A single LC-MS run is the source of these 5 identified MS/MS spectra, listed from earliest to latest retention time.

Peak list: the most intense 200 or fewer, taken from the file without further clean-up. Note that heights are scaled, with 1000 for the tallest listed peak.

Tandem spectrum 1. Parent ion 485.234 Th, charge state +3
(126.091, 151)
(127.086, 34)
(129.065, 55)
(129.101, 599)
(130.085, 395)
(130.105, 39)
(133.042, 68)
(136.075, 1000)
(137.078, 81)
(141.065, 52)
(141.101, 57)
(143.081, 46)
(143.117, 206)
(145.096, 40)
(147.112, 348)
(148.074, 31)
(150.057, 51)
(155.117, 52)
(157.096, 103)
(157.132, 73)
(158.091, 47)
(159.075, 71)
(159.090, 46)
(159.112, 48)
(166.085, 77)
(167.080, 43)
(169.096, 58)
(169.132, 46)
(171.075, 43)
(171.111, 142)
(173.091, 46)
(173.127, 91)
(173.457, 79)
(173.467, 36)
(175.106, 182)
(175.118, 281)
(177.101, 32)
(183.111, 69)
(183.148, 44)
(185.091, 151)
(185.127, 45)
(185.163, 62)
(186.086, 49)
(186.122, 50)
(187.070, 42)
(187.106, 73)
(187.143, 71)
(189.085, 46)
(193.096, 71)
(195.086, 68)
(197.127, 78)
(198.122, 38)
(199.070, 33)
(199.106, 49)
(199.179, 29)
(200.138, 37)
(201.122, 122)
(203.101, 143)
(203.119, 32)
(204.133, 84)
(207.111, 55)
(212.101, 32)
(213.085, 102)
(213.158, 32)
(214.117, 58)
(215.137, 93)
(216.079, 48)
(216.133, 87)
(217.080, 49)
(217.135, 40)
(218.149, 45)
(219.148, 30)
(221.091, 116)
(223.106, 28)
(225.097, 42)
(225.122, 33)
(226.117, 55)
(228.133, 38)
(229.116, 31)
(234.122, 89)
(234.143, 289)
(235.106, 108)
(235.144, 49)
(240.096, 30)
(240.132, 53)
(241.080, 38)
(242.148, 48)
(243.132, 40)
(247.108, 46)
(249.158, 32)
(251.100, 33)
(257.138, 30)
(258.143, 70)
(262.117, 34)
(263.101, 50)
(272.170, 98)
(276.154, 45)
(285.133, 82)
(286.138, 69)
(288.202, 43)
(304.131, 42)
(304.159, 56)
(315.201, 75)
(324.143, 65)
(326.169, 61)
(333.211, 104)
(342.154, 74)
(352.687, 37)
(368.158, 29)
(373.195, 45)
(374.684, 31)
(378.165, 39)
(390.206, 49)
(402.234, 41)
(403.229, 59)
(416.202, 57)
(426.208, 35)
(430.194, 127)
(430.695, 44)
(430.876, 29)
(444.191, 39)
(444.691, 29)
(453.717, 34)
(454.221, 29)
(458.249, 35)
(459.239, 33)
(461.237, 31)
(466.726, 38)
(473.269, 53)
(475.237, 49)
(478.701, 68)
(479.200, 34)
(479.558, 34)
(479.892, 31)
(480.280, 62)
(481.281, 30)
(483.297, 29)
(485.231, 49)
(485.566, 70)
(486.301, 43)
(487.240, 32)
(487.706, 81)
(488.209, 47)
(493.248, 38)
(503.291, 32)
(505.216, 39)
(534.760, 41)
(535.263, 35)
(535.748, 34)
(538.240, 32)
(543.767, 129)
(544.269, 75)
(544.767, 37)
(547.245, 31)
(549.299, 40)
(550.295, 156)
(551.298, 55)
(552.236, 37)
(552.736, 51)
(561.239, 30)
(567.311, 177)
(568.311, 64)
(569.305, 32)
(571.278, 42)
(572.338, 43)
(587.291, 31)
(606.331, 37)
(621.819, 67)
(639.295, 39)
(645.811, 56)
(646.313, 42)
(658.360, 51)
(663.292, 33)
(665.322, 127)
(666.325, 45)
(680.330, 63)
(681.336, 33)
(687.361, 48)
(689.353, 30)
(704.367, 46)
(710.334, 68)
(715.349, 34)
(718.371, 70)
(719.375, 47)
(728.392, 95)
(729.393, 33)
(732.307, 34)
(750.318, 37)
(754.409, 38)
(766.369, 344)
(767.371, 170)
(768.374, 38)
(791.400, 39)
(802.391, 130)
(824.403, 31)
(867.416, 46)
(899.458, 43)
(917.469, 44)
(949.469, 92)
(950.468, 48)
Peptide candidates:
1. YGFHGTSHSFVSK, 99%
Fragment ions: 147.112 y1 | 234.143 y2 | 333.211 y3 | 480.280 y4 | 567.311 y5 | 704.367 y6 | 352.687 y6²⁺ | 791.400 y7 | 949.469 y9 | 475.237 y9²⁺ | 543.767 y10²⁺ | 645.811 y12²⁺ | 430.876 y12³⁺ | 221.091 b2 | 368.158 b3 | 505.216 b4 | 750.318 b7 | 444.191 b8²⁺ | 487.706 b9²⁺ | 561.239 b10²⁺ | 129.101 y1-H2O | 130.085 y1-NH3 | 216.133 y2-H2O | 315.201 y3-H2O | 549.299 y5-H2O | 466.726 y9-NH3²⁺ | 534.760 y10-H2O²⁺ | 732.307 b7-H2O | 478.701 b9-H2O²⁺ | 552.236 b10-H2O²⁺ | 193.096 a2 | 479.558 p-NH3³⁺ | 485.231 p³⁺ | 342.154 GFH internal | 136.075 Y immonium | 130.105 y1-H2O iso1 | 137.078 Y immonium iso1 | 235.144 y2 iso1 | 444.691 b8²⁺ iso1 | 479.200 b9-H2O²⁺ iso1 | 479.892 p-NH3³⁺ iso1 | 481.281 y4 iso1 | 485.566 p³⁺ iso1 | 488.209 b9²⁺ iso1 | 535.263 y10-H2O²⁺ iso1 | 544.269 y10²⁺ iso1 | 544.767 y10²⁺ iso2 | 552.736 b10-H2O²⁺ iso1 | 568.311 y5 iso1 | 646.313 y12²⁺ iso1 | 950.468 y9 iso1

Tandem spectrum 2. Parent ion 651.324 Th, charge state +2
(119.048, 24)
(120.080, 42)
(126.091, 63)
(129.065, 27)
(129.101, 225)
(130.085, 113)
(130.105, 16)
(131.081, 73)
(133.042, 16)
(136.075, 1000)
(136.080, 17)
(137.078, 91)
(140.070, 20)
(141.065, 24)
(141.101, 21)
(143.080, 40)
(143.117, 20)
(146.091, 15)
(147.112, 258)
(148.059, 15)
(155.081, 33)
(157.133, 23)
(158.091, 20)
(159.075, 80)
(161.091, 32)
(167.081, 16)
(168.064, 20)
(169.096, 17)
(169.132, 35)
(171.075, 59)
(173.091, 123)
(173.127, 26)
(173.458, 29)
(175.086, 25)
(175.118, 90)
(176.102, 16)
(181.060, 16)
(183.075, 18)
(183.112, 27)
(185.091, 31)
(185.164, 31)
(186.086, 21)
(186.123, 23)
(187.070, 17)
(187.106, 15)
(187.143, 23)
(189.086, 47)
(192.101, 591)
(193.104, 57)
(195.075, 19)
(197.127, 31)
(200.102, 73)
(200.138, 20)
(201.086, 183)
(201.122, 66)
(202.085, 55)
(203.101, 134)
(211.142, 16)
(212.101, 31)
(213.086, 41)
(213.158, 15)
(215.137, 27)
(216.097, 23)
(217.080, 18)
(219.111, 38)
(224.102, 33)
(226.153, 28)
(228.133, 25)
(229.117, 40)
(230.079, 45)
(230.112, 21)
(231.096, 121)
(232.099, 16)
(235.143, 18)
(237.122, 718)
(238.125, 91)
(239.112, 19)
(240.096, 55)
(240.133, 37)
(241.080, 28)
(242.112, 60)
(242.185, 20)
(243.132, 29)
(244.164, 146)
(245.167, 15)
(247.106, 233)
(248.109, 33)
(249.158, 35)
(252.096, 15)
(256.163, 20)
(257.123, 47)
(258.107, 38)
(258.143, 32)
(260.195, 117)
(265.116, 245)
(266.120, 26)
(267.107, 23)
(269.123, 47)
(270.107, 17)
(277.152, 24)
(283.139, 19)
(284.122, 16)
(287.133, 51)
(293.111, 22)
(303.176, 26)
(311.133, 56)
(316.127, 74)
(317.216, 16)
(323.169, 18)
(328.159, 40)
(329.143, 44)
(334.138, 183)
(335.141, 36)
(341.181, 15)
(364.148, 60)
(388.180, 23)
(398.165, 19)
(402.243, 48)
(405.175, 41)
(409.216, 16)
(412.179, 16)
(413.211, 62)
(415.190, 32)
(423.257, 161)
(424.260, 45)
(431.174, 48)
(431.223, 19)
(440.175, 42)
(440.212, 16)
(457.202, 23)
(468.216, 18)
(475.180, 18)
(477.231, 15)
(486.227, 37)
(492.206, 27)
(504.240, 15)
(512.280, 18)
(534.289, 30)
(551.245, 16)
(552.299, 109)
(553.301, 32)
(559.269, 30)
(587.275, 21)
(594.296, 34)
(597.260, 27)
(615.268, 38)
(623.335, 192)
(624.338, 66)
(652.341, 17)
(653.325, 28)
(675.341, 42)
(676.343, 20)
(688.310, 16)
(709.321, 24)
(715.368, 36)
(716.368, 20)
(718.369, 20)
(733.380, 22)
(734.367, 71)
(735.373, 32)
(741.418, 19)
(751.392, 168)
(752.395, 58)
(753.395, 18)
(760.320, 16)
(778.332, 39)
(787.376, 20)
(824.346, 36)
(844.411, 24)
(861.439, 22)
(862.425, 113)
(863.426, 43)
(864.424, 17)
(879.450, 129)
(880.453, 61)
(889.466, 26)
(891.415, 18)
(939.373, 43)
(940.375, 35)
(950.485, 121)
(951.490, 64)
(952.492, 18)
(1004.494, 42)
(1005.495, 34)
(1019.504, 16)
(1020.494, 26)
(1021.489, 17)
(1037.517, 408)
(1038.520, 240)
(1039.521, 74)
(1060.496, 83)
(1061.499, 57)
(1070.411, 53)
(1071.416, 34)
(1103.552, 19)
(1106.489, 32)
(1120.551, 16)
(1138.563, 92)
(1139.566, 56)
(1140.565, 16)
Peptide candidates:
1. YTSAQQAEYLK, 99%
Fragment ions: 147.112 y1 | 260.195 y2 | 423.257 y3 | 552.299 y4 | 623.335 y5 | 751.392 y6 | 879.450 y7 | 950.485 y8 | 1037.517 y9 | 1138.563 y10 | 265.116 b2 | 551.245 b5 | 129.101 y1-H2O | 130.085 y1-NH3 | 242.185 y2-H2O | 534.289 y4-H2O | 733.380 y6-H2O | 734.367 y6-NH3 | 861.439 y7-H2O | 862.425 y7-NH3 | 431.223 y7-H2O²⁺ | 1019.504 y9-H2O | 1020.494 y9-NH3 | 1120.551 y10-H2O | 247.106 b2-H2O | 334.138 b3-H2O | 405.175 b4-H2O | 237.122 a2 | 131.081 SA-CO internal | 141.065 SA-H2O internal | 159.075 SA internal | 161.091 TS-CO internal | 171.075 TS-H2O internal | 173.091 AE-CO internal | 183.075 AE-H2O internal | 189.086 TS internal | 200.102 AQ internal | 201.086 AE internal | 249.158 YL-CO internal | 257.123 QQ internal | 269.123 SAQ-H2O internal | 277.152 YL internal | 287.133 SAQ internal | 293.111 EY internal | 311.133 QAE-H2O internal | 328.159 AQQ internal | 329.143 QAE internal | 364.148 AEY internal | 388.180 TSAQ internal | 415.190 SAQQ internal | 457.202 QQAE internal | 477.231 AEYL internal | 492.206 QAEY internal | 136.075 Y immonium | 130.105 y1-H2O iso1 | 137.078 Y immonium iso1 | 238.125 a2 iso1 | 248.109 b2-H2O iso1 | 266.120 b2 iso1 | 335.141 b3-H2O iso1 | 424.260 y3 iso1 | 553.301 y4 iso1 | 624.338 y5 iso1 | 735.373 y6-NH3 iso1 | 752.395 y6 iso1 | 753.395 y6 iso2 | 863.426 y7-NH3 iso1 | 864.424 y7-NH3 iso2 | 880.453 y7 iso1 | 951.490 y8 iso1 | 952.492 y8 iso2 | 1038.520 y9 iso1 | 1039.521 y9 iso2 | 1139.566 y10 iso1 | 1140.565 y10 iso2

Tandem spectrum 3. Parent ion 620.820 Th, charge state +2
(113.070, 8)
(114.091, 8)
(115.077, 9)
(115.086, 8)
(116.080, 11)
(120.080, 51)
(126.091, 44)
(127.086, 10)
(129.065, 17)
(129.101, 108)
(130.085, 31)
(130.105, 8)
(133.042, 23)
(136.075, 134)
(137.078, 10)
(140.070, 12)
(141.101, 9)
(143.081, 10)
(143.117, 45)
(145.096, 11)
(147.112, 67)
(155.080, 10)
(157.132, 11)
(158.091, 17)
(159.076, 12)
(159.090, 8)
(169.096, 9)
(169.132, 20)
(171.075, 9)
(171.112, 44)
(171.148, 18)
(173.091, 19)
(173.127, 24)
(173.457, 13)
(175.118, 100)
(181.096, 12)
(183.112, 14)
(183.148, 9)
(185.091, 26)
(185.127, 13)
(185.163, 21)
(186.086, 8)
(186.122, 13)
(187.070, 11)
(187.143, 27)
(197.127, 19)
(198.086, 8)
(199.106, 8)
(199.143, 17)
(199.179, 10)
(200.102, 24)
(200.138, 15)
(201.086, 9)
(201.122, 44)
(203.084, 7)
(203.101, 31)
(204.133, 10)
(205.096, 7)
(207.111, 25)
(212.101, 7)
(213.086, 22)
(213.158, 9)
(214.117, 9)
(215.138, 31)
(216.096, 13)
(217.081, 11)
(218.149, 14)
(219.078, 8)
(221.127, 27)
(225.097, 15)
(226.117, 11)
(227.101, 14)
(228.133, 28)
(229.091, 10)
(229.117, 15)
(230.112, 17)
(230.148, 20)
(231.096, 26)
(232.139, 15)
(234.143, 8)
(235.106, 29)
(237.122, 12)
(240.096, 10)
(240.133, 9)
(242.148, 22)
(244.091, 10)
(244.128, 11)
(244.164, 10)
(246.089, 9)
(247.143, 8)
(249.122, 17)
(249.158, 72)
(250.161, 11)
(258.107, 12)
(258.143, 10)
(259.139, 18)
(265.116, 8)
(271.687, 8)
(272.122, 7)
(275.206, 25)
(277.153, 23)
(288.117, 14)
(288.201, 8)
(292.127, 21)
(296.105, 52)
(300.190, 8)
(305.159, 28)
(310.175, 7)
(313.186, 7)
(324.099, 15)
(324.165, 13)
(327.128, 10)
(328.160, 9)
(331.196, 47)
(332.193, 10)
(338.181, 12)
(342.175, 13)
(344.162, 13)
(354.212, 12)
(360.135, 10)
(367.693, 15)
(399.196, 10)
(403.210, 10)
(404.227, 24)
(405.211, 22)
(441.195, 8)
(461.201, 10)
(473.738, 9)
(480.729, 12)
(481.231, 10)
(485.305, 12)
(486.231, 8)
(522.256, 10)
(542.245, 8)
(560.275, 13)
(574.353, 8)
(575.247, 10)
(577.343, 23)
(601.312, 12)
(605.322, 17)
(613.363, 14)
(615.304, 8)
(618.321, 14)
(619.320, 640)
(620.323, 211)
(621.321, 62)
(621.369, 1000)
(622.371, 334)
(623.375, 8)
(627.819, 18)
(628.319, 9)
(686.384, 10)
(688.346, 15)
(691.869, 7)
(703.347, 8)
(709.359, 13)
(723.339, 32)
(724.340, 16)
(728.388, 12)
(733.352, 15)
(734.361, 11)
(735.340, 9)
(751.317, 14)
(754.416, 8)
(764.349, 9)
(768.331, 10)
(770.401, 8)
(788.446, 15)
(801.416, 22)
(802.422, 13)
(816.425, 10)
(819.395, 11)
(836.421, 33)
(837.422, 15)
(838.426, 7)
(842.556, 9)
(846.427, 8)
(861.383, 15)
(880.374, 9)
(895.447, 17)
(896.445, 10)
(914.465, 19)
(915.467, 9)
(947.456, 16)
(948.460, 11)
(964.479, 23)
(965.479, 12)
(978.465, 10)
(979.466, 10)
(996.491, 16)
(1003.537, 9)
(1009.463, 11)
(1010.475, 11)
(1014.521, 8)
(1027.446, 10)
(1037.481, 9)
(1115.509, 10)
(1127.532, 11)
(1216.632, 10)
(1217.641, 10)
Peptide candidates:
1. IYQLYNNGQK, 99%
Fragment ions: 147.112 y1 | 332.193 y3 | 560.275 y5 | 723.339 y6 | 836.421 y7 | 964.479 y8 | 1127.532 y9 | 277.153 b2 | 405.211 b3 | 129.101 y1-H2O | 130.085 y1-NH3 | 258.143 y2-NH3 | 819.395 y7-NH3 | 947.456 y8-NH3 | 249.158 a2 | 136.075 Y immonium | 130.105 y1-H2O iso1 | 137.078 Y immonium iso1 | 250.161 a2 iso1 | 724.340 y6 iso1 | 837.422 y7 iso1 | 838.426 y7 iso2 | 948.460 y8-NH3 iso1 | 965.479 y8 iso1

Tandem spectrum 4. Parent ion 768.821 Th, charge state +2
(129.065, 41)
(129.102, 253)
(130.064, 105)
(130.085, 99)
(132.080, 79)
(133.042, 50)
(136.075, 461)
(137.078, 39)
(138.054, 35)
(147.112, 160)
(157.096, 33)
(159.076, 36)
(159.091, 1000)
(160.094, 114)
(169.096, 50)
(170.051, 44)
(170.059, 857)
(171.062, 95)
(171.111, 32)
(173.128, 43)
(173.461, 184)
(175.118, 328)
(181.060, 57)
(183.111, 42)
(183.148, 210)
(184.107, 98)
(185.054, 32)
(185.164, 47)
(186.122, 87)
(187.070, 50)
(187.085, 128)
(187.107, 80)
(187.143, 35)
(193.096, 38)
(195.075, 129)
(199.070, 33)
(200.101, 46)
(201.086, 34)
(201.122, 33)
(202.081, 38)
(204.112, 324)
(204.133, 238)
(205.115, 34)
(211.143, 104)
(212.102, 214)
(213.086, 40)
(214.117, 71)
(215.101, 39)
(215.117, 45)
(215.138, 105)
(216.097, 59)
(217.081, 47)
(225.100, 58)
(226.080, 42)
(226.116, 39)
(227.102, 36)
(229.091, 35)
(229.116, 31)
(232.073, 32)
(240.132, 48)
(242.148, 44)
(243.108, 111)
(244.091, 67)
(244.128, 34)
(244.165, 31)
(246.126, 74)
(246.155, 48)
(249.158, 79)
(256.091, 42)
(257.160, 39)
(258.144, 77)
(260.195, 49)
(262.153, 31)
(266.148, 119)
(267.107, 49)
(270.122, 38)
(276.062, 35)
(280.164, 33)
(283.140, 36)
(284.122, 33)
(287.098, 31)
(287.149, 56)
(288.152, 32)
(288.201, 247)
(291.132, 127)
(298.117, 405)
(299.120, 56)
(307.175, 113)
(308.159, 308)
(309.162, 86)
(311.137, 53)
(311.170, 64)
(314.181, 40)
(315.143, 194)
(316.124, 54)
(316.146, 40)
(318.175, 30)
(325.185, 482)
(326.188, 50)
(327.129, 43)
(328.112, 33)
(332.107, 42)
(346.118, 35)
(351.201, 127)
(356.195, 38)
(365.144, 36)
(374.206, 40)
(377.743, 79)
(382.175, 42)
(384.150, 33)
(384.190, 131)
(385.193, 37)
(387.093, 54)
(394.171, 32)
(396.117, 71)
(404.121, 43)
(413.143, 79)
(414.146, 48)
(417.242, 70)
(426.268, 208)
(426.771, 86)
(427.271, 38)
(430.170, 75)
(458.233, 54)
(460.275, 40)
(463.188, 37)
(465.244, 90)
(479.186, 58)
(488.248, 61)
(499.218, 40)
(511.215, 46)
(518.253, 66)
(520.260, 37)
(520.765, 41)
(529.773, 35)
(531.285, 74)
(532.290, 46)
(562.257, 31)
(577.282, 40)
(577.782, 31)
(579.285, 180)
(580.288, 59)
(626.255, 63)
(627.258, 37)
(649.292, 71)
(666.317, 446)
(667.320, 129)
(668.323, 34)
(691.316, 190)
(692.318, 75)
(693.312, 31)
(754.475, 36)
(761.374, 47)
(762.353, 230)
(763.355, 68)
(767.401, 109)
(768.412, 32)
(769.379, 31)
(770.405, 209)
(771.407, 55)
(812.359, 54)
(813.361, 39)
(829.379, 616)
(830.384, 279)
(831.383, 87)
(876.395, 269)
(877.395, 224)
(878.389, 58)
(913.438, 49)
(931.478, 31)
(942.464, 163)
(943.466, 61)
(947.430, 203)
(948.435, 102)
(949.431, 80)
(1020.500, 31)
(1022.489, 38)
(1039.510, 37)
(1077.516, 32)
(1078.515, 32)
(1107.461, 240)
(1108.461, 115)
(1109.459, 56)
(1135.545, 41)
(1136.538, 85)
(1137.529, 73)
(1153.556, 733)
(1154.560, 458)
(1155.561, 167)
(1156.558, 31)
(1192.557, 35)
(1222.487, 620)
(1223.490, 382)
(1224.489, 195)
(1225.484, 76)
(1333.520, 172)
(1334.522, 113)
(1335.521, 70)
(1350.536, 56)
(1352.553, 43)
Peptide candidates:
1. WQDC(cam)ANAC(cam)NEIR, 99%
Fragment ions: 175.118 y1 | 288.201 y2 | 417.242 y3 | 531.285 y4 | 691.316 y5 | 762.353 y6 | 876.395 y7 | 947.430 y8 | 1107.461 y9 | 1222.487 y10 | 1350.536 y11 | 315.143 b2 | 430.170 b3 | 1333.520 y11-NH3 | 298.117 b2-NH3 | 413.143 b3-NH3 | 287.149 a2 | 346.118 C(cam)AN internal | 404.121 QDC(cam) internal | 133.042 C(cam) immonium | 159.091 W immonium | 160.094 W immonium iso1 | 299.120 b2-NH3 iso1 | 316.146 b2 iso1 | 532.290 y4 iso1 | 692.318 y5 iso1 | 763.355 y6 iso1 | 877.395 y7 iso1 | 948.435 y8 iso1 | 949.431 y8 iso2 | 1108.461 y9 iso1 | 1109.459 y9 iso2 | 1223.490 y10 iso1 | 1224.489 y10 iso2 | 1225.484 y10 iso3 | 1334.522 y11-NH3 iso1 | 1335.521 y11-NH3 iso2

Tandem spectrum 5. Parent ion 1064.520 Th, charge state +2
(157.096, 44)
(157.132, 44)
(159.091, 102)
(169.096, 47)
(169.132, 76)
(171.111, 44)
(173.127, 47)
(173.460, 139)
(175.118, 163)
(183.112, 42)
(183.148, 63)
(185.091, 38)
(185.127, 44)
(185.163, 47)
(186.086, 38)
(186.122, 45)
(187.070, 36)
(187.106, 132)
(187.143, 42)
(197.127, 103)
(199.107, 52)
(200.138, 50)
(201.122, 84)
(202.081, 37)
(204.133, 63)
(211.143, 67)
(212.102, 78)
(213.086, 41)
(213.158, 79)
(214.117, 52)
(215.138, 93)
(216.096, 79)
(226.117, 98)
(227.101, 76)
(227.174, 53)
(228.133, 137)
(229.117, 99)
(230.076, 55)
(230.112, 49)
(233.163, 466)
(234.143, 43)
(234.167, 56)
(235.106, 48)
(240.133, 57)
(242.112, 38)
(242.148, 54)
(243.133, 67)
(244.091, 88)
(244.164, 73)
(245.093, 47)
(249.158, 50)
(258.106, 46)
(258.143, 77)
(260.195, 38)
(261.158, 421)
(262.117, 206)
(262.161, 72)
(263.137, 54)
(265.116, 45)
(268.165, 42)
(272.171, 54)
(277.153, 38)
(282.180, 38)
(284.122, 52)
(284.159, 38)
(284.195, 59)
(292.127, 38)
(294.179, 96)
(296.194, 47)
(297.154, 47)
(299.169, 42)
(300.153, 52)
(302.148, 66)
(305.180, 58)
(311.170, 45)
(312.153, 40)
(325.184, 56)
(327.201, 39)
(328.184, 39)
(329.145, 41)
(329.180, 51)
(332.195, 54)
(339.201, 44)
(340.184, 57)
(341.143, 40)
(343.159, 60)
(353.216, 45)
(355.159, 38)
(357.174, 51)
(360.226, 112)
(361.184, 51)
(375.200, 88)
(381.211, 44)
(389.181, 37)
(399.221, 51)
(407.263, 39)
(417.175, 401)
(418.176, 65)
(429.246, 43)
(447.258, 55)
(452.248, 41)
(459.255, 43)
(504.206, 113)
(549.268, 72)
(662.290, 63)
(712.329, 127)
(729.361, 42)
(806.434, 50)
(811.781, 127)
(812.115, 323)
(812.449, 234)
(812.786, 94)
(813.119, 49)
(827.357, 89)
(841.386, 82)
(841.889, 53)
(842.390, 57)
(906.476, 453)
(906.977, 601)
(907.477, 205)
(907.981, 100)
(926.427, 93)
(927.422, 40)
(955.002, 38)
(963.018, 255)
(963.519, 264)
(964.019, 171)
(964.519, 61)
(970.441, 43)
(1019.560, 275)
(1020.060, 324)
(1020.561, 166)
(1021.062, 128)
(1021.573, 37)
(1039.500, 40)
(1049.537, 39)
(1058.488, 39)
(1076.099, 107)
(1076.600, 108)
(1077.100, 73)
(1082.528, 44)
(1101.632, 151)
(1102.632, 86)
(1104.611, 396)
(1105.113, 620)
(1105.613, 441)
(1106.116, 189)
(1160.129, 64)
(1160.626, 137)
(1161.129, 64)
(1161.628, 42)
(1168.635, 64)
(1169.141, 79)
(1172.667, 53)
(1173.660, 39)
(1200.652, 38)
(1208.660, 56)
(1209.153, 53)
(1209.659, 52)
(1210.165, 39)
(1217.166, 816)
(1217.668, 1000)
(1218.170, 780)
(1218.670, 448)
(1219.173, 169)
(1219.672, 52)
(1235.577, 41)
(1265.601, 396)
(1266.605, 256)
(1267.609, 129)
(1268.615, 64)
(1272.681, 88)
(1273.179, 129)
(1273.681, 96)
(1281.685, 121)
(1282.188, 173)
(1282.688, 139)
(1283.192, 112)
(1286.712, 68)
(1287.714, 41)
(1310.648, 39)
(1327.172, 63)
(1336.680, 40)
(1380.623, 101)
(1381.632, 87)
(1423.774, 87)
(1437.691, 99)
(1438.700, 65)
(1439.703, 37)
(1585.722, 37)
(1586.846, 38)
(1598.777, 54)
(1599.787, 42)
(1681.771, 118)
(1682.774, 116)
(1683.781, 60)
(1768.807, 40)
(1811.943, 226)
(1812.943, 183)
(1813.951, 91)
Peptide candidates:
1. FIVSPGFDPEIVDYC(cam)IEK, 99%
Fragment ions: 549.268 y4 | 712.329 y5 | 827.357 y6 | 926.427 y7 | 1039.500 y8 | 1265.601 y10 | 1380.623 y11 | 1681.771 y14 | 841.386 y14²⁺ | 1768.807 y15 | 261.158 b2 | 360.226 b3 | 447.258 b4 | 258.143 y2-H2O | 429.246 b4-H2O | 233.163 a2 | 234.167 a2 iso1 | 262.161 b2 iso1 | 841.889 y14²⁺ iso1 | 842.390 y14²⁺ iso2 | 927.422 y7 iso1 | 1266.605 y10 iso1 | 1267.609 y10 iso2 | 1268.615 y10 iso3 | 1381.632 y11 iso1 | 1682.774 y14 iso1 | 1683.781 y14 iso2

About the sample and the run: Benchmarking of proteomic stable isotope probing: peptides from E. coli grown with defined 13C enrichment (2%, 5%, 50%) were spiked into mouse fecal microbiome peptides at 10:1 or 100:1 ratios, in triplicate. The aim was to assess detection and atom% quantification of labeled peptides in a complex community background. Sample details: organism: mouse gut microbiome with Escherichia coli spike-in; material: feces peptides spiked with E. coli peptides; treatment: 13C-labeled E. coli peptide spike-in; dose: 50 atom% 13C. Peptides were produced with trypsin as the protease. The instrument was Orbitrap Fusion, and the fragmentation method was HCD.